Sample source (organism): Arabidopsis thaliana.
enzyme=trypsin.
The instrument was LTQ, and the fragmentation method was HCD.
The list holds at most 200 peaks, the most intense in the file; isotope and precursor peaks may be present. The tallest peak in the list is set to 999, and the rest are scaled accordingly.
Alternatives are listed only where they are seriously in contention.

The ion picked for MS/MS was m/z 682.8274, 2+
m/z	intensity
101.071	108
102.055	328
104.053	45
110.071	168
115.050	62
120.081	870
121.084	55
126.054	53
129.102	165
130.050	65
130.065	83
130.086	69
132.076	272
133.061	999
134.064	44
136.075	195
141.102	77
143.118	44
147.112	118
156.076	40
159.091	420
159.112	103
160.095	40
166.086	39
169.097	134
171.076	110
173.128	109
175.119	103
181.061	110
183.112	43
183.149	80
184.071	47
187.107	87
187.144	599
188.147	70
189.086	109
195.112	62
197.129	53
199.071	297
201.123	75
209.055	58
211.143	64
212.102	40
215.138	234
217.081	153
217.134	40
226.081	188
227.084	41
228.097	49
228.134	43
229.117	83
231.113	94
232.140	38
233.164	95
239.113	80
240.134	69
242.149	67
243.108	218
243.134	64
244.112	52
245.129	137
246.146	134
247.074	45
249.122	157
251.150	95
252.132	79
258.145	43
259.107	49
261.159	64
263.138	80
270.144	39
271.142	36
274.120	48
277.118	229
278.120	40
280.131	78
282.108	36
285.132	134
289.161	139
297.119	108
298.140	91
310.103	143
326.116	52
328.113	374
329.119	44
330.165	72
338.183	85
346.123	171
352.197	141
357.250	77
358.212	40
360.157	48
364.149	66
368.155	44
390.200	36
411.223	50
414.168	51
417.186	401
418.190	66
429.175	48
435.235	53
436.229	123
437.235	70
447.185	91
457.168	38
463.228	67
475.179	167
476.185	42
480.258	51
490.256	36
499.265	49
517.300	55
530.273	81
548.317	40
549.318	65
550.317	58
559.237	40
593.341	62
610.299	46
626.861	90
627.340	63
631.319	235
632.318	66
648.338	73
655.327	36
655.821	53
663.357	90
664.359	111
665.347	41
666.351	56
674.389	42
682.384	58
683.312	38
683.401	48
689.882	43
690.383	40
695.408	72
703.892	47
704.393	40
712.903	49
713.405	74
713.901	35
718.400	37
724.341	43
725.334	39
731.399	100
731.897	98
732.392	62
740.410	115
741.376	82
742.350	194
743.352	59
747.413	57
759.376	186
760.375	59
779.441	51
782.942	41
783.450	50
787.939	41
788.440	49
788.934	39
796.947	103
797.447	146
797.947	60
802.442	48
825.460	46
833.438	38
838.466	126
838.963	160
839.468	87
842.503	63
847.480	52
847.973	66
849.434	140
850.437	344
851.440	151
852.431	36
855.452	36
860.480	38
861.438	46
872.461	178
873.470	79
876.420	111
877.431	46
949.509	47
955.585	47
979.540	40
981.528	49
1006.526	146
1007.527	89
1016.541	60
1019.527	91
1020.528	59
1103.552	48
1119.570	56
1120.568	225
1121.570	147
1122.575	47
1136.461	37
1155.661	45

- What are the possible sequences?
  ESEFLQTLHFN
Chance of being right: 99%

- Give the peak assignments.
  m/z 101.071: imm(Q)
m/z 102.055: a1
m/z 110.071: imm(H)
m/z 115.050: y1-H2O
m/z 120.081: imm(F)
m/z 121.084: imm(F) isotope
m/z 133.061: y1
m/z 134.064: y1 isotope
m/z 189.086: a2
m/z 199.071: b2-H2O
m/z 217.081: b2
m/z 280.131: y2
m/z 328.113: b3-H2O
m/z 329.119: b3-H2O isotope
m/z 346.123: b3
m/z 352.197: int. TLH
m/z 364.149: int. SEF
m/z 390.200: int. EFL
m/z 417.186: y3
m/z 418.190: y3 isotope
m/z 475.179: b4-H2O
m/z 476.185: b4-H2O isotope
m/z 480.258: int. QTLH
m/z 499.265: int. TLHF
m/z 530.273: y4
m/z 631.319: y5
m/z 632.318: y5 isotope
m/z 742.350: y6-NH3
m/z 743.352: y6-NH3 isotope
m/z 759.376: y6
m/z 760.375: y6 isotope
m/z 872.461: y7
m/z 873.470: y7 isotope
m/z 1019.527: y8
m/z 1020.528: y8 isotope

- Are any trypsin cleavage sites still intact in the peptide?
  Missed sites: 0.